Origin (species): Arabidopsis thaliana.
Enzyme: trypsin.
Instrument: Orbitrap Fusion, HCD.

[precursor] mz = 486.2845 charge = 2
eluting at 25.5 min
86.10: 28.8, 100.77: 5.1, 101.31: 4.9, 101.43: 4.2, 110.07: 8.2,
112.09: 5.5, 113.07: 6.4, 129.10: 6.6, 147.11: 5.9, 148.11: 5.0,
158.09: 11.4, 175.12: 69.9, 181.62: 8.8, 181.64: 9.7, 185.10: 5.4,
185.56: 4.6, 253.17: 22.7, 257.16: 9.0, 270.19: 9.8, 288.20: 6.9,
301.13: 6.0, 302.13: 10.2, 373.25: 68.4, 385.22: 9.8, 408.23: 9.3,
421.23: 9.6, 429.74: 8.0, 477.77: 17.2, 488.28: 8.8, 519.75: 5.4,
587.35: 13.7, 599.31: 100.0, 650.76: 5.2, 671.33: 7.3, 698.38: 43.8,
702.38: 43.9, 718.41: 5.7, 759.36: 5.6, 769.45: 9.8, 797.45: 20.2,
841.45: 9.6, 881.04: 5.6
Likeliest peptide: LRDVDVVR
Assignment confidence: 0.99
Elemental formula: C41H74N14O13; Error: -1.6 ppm; Bond coverage: 7 of 7; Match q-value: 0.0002
Matched peaks: immonium L/I at 86.10 | immonium R-NH3 at 112.09 | y1-NH3 at 158.09 | y1 at 175.12 | b2-NH3 at 253.17 | y2-NH3 at 257.16 | b2 at 270.19 | y3 at 373.25 | b3 at 385.22 | y7-NH3²⁺ at 421.23 | y7²⁺ at 429.74 | p-NH3²⁺ at 477.77 | y4 at 488.28 | y5 at 587.35 | b5 at 599.31 | b6 at 698.38 | y6 at 702.38 | a7 at 769.45 | b7 at 797.45 | y7-NH3 at 841.45